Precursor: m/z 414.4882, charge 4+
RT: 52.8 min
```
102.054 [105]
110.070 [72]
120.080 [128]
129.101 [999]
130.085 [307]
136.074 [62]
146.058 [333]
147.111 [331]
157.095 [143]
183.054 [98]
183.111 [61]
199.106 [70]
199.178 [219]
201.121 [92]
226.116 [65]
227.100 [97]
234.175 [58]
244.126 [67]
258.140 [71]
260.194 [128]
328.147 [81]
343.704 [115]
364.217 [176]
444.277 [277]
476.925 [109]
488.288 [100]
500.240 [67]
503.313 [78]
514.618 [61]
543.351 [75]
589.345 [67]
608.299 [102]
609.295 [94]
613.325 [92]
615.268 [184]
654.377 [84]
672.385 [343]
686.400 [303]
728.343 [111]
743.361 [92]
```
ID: LILRDDDKPETVLK
Confidence: probable
Modified residues: none; Elemental formula: C73H127N19O24; Error: -3.9 ppm; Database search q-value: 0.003; Source protein: Adenylate kinase (adk, A0ABX6JBR7); Protein's organism: Blautia producta; Stretches of unproven order: L3-K8, E10-V12
Annotation: 147.111 = y1, 260.194 = y2, 589.345 = y5, 686.400 = y6, 343.704 = y6++, 476.925 = y12+++, 514.618 = y13+++, 129.101 = y1-H2O, 130.085 = y1-NH3, 199.178 = a2, 328.147 = PET internal, 500.240 = LRDD internal, 102.054 = E immonium

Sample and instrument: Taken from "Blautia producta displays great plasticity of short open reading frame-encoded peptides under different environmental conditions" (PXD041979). Sampled organism(s): Blautia producta ATCC 27340 = DSM 2950. Recorded for this sample: strain: DSM 2950; genome: CP039126; material: cells; time: exponential phase; medium: YCFA; extract: low-molecular-weight fraction, basic depletion (ACN/TEAB). Proteins were subjected to digestion with trypsin. Fragmentation method: HCD.